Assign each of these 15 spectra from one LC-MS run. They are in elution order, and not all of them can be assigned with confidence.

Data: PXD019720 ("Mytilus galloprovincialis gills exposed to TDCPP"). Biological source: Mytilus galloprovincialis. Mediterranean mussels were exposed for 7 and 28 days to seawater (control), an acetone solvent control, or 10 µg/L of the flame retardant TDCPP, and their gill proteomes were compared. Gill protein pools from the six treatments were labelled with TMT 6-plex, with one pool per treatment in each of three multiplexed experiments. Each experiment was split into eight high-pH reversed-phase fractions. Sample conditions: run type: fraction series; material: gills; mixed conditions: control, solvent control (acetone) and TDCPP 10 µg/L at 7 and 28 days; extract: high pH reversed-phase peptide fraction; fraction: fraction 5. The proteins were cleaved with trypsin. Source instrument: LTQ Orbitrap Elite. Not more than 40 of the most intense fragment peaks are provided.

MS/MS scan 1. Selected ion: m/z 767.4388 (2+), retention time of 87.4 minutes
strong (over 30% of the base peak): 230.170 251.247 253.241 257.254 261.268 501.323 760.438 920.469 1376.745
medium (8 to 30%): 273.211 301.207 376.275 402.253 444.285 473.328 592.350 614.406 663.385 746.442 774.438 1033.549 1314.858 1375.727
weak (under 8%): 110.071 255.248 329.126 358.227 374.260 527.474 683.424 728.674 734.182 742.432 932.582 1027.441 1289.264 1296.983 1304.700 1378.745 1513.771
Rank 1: [+229.1629]-ATVIC[+57.0215]PASEK[+229.1629]
Probability correct: 0.99
Fragment matches: whole tag at 230.170 | a1 at 273.211 | b1 at 301.207 | internal C[+57.0215]PA at 329.126 | a2 at 374.260 | y1 at 376.275 | b2 at 402.253 | a3 at 473.328 | b3 at 501.323 | y3 at 592.350 | b4 at 614.406 | y4 at 663.385 | y5-H2O at 742.432 | a5 at 746.442 | y5 at 760.438 | b5 at 774.438 | y6 at 920.469 | y7 at 1033.549

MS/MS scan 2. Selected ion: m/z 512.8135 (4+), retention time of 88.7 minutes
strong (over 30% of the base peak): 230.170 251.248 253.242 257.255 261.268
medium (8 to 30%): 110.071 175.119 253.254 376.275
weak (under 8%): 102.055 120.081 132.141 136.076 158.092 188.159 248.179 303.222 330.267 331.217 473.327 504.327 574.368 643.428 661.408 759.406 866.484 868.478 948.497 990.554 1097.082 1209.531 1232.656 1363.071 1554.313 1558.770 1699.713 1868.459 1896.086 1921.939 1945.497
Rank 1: [+229.1629]-TLK[+229.1629]QELTDK[+229.1629]ER
Probability correct: 0.90
Fragment matches: Imm-E at 102.055 | y1-NH3 at 158.092 | y1 at 175.119 | whole tag at 230.170 | a1 at 303.222 | b1 at 331.217 | y3 at 661.408 | y4-NH3 at 759.406

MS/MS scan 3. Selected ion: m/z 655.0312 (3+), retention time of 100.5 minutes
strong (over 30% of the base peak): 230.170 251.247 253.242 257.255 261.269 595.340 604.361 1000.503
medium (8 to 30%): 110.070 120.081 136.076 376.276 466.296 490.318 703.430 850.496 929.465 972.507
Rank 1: [+229.1629]-VHEYGGGAIFVNNK[+229.1629]
Probability correct: 0.99
Fragment matches: Imm-H at 110.070 | Imm-F at 120.081 | Imm-Y at 136.076 | whole tag at 230.170 | y1 at 376.276 | b2 at 466.296 | y2 at 490.318 | b3 at 595.340 | y3 at 604.361 | y4 at 703.430 | y5 at 850.496 | b7 at 929.465 | a8 at 972.507 | b8 at 1000.503

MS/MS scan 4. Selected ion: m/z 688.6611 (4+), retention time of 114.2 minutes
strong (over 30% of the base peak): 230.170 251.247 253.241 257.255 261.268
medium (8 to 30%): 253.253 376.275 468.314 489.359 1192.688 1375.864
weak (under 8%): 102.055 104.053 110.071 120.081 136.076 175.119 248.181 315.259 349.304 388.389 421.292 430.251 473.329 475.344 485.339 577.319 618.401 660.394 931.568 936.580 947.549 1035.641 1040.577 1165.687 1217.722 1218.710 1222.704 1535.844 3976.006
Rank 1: [+229.1629]-VRPPPSTVEIEEVNK[+229.1629]EIK[+229.1629]
Probability correct: 0.90
Fragment matches: Imm-E at 102.055 | whole tag at 230.170 | y1 at 376.275 | b2-NH3 at 468.314 | b2 at 485.339 | y2 at 489.359 | y3 at 618.401 | b7-NH3 at 947.549 | b9 at 1192.688

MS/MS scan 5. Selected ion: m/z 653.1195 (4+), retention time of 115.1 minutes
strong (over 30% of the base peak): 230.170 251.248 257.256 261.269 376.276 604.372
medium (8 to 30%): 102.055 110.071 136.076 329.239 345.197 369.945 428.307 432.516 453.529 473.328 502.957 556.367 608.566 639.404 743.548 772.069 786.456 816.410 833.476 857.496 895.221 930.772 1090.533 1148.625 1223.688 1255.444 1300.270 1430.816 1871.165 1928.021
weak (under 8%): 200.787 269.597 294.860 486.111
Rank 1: [+229.1629]-VVQTEAQSLNK[+229.1629]GEYPMK[+229.1629]
Probability correct: 0.90
Fragment matches: Imm-E at 102.055 | Imm-Y at 136.076 | whole tag at 230.170 | b1 at 329.239 | y1 at 376.276 | b2 at 428.307 | b3 at 556.367 | y3 at 604.372 | b4-H2O at 639.404 | b5 at 786.456 | b6 at 857.496

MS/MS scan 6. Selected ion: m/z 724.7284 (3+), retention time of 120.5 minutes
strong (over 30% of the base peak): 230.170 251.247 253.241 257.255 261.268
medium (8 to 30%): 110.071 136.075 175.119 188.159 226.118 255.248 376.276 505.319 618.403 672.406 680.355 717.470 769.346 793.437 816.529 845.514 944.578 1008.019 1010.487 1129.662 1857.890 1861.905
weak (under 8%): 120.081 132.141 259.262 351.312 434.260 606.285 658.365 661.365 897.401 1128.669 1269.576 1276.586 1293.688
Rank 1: [+229.1629]-GFLK[+229.1629]EELQYTGGSER
Probability correct: 0.90
Fragment matches: Imm-F at 120.081 | Imm-Y at 136.075 | y1 at 175.119 | whole tag at 230.170 | b2 at 434.260 | y6 at 606.285 | y7 at 769.346 | y8 at 897.401 | y9 at 1010.487

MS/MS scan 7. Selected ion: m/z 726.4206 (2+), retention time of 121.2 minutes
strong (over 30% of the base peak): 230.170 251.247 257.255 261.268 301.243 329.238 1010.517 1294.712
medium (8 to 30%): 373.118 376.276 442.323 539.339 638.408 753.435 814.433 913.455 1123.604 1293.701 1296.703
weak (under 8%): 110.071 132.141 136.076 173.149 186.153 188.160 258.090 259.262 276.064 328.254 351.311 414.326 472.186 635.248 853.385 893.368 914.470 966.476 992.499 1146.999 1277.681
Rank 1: [+229.1629]-VLPC[+57.0215]DVYK[+229.1629]
Probability correct: 0.99
Fragment matches: Imm-Y at 136.076 | whole tag at 230.170 | a1 at 301.243 | b1 at 329.238 | internal PC[+57.0215]D at 373.118 | y1 at 376.276 | a2 at 414.326 | b2 at 442.323 | internal PC[+57.0215]DV at 472.186 | y2 at 539.339 | internal PC[+57.0215]DVY at 635.248 | y3 at 638.408 | y4 at 753.435 | b5 at 814.433 | y6-H2O at 992.499 | y6 at 1010.517 | y7 at 1123.604

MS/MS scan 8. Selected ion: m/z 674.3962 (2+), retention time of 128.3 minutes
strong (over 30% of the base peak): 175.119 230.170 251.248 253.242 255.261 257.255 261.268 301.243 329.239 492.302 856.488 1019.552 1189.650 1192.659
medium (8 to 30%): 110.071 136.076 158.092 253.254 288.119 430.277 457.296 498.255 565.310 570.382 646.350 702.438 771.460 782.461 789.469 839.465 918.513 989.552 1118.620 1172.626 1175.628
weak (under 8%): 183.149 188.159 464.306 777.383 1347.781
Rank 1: [+229.1629]-VYPISEALAR
Probability correct: 0.99
Fragment matches: Imm-Y at 136.076 | y1-NH3 at 158.092 | y1 at 175.119 | whole tag at 230.170 | internal SEA at 288.119 | a1 at 301.243 | b1 at 329.239 | y4 at 430.277 | a2 at 464.306 | b2 at 492.302 | internal PISEA at 498.255 | y6 at 646.350 | b4 at 702.438 | b5-H2O at 771.460 | b5 at 789.469 | y8-NH3 at 839.465 | y8 at 856.488 | b6 at 918.513 | b7 at 989.552 | y9 at 1019.552 | precursor at 1347.781

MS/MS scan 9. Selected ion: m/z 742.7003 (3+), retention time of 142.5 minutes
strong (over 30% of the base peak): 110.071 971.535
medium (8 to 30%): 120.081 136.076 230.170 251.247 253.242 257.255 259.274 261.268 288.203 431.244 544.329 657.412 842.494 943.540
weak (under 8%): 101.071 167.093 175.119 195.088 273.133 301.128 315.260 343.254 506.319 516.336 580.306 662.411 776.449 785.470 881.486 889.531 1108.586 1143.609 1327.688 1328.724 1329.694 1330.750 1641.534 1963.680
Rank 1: [+229.1629]-GSGLLQGEHYTMFSGHYI
Probability correct: 0.90
Fragment matches: Imm-Q at 101.071 | Imm-H at 110.071 | Imm-F at 120.081 | Imm-Y at 136.076 | internal GH-CO at 167.093 | internal GH at 195.088 | whole tag at 230.170 | internal HY-CO at 273.133 | internal HY at 301.128 | b3 at 431.244 | a4 at 516.336 | b4 at 544.329 | b5 at 657.412 | b6 at 785.470 | b7 at 842.494 | a8 at 943.540 | b8 at 971.535 | b9 at 1108.586

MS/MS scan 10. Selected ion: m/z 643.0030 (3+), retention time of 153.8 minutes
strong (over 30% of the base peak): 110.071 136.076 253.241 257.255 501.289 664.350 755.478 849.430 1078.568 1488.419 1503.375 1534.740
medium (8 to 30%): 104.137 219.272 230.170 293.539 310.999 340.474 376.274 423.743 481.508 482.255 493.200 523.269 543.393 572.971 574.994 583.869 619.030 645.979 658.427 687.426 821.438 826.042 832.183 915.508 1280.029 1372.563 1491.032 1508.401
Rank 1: [+229.1629]-VGDYGQYC[+57.0215]PVSLALR
Probability correct: 0.90
Fragment matches: Imm-Y at 136.076 | whole tag at 230.170 | b3 at 501.289 | y6 at 658.427 | b4 at 664.350 | y7 at 755.478 | a6 at 821.438 | b6 at 849.430 | y8 at 915.508 | y9 at 1078.568

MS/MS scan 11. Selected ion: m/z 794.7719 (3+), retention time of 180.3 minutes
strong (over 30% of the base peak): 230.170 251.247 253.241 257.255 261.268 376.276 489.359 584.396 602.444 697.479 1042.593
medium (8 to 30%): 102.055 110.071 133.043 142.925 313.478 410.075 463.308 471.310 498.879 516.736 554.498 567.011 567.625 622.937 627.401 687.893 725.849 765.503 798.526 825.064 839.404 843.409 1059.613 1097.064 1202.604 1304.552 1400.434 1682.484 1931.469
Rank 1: [+229.1629]-IQLLTEDC[+57.0215]AESQYILK[+229.1629]
Probability correct: 0.99
Fragment matches: Imm-E at 102.055 | Imm-C(cam) at 133.043 | whole tag at 230.170 | y1 at 376.276 | b2 at 471.310 | y2 at 489.359 | b3 at 584.396 | y3 at 602.444 | b4 at 697.479 | y4 at 765.503 | b5 at 798.526 | y12 2+ at 843.409 | b7 at 1042.593

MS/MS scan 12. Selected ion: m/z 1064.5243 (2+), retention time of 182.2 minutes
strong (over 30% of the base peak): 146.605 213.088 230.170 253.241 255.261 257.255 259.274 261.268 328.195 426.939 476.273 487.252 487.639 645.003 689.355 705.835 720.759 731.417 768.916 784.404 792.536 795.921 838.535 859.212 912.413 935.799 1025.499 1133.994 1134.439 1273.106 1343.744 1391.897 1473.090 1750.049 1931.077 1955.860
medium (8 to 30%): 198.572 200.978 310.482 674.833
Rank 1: [+229.1629]-VMC[+57.0215]EYLWIDGTGEGIR
Probability correct: 0.60
Fragment matches: whole tag at 230.170 | y3-NH3 at 328.195 | y7 at 689.355 | b5 at 912.413 | b6 at 1025.499

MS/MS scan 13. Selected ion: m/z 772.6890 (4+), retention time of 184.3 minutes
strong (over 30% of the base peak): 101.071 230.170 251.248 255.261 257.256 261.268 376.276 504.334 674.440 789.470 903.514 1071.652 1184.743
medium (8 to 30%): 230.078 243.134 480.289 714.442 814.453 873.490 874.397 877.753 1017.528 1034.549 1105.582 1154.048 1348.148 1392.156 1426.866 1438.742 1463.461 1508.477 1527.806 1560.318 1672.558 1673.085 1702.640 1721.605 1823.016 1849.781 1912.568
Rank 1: [+229.1629]-EK[+229.1629]NQLIIEIDSLQAMNDGLQK[+229.1629]
Probability correct: 0.99
Fragment matches: Imm-Q at 101.071 | internal ND at 230.078 | whole tag at 230.170 | internal IE at 243.134 | y1 at 376.276 | y2 at 504.334 | y4 at 674.440 | y5 at 789.470 | y6 at 903.514 | y7-NH3 at 1017.528 | y7 at 1034.549 | b5 at 1071.652 | y8 at 1105.582 | b6 at 1184.743 | b8 at 1426.866

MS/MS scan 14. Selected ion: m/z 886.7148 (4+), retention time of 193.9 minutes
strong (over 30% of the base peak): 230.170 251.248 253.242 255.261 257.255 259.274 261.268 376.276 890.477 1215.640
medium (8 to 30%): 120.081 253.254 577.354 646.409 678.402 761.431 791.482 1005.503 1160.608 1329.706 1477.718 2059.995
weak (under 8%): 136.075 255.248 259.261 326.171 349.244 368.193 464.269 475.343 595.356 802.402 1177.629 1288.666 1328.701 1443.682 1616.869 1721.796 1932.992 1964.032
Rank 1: [+229.1629]-FSLTLRDDQYESFLDRLPLDEDGNVK[+229.1629]
Probability correct: 0.99
Fragment matches: Imm-F at 120.081 | Imm-Y at 136.075 | whole tag at 230.170 | internal PLD at 326.171 | a1 at 349.244 | y1 at 376.276 | b2 at 464.269 | y2 at 475.343 | b3 at 577.354 | y4 at 646.409 | b4 at 678.402 | y5 at 761.431 | b5 at 791.482 | y6 at 890.477 | y7 at 1005.503 | b8-NH3 at 1160.608 | b8 at 1177.629 | y9 at 1215.640 | b9-NH3 at 1288.666 | b15 at 2059.995

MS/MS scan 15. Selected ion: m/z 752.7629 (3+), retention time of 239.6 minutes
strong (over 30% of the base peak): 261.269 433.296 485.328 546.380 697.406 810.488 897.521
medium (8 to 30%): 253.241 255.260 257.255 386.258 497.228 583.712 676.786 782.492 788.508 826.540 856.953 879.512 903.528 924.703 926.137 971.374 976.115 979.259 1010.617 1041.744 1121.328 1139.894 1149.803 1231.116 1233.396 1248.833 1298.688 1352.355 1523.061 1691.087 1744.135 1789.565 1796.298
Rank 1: [+229.1629]-GVVPDISLDDLDELLGK[+229.1629]
Probability correct: 0.99
Fragment matches: b2 at 386.258 | y2 at 433.296 | b3 at 485.328 | y3 at 546.380 | b5 at 697.406 | a6 at 782.492 | y5 at 788.508 | b6 at 810.488 | b7-H2O at 879.512 | b7 at 897.521 | y6 at 903.528